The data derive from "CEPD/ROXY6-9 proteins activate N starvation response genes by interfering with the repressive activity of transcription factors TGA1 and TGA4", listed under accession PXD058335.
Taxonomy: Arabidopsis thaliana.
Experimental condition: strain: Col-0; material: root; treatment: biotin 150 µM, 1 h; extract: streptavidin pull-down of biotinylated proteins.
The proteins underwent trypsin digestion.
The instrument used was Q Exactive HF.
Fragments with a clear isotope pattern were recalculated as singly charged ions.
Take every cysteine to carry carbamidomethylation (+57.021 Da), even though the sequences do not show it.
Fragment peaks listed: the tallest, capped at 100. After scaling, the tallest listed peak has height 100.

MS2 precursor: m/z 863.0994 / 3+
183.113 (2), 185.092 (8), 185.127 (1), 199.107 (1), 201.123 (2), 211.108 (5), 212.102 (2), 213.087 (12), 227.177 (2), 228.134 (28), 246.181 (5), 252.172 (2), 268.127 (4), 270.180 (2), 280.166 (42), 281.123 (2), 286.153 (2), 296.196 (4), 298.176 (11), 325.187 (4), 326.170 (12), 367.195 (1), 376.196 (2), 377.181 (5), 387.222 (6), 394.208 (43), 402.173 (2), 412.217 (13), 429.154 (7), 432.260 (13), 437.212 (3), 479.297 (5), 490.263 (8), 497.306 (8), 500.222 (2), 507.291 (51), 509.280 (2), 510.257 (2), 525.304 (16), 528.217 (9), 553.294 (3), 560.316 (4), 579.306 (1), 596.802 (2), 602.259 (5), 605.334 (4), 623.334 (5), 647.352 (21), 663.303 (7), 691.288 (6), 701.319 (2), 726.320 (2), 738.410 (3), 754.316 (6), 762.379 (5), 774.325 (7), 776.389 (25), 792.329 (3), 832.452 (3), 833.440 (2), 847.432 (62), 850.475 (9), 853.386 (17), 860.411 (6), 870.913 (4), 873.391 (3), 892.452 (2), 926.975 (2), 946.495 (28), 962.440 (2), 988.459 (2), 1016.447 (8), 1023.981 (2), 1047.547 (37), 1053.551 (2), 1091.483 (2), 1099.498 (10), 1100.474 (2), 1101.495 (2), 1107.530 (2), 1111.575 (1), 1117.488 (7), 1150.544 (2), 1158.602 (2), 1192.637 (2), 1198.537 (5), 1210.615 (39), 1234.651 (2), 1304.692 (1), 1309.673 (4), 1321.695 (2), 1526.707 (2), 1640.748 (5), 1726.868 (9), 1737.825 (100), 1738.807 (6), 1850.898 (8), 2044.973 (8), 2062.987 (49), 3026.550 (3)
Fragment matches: y2 = 246.181 | y3 = 432.260 | y4 = 560.316 | y5 = 647.352 | y6 = 776.389 | y7 = 847.432 | y8 = 946.495 | y9 = 1047.547 | y10 = 1210.615 | y11 = 1309.673 | y13 = 1526.707 | y15 = 1640.748 | y16 = 1737.825 | y17 = 1850.898 | y19 = 2062.987 | b2 = 228.134 | b3 = 325.187 | b4 = 412.217 | b5 = 525.304 | b8 = 850.475 | y10-H2O²⁺ = 596.802 | y16-H2O²⁺ = 860.411 | y19-H2O = 2044.973 | b2-NH3 = 211.108 | b4-H2O = 394.208 | b5-H2O = 507.291 | b6-NH3 = 605.334 | b8-H2O = 832.452 | b8-NH3 = 833.440 | a5 = 497.306 | int. SI-H2O = 183.113 | int. PS = 185.092 | int. SI = 201.123 | int. NP = 212.102 | int. PD = 213.087 | int. PSI-H2O = 280.166 | int. WV = 286.153 | int. PSI = 298.176 | int. IPD = 326.170 | int. PGGGC = 429.154 | int. PSIPD = 510.257
Hits:
* LNPSIPDLPGGGCVYTVAESQWVK (0.99)
Modified residues: only the fixed ones
Theoretical neutral mass: 2586.2788 Da
Share of listed intensity explained: 76%
Bonds covered: 18 of 23
Stretches of unproven order: L1-N2, P6-D7, G12-C13, V23-K24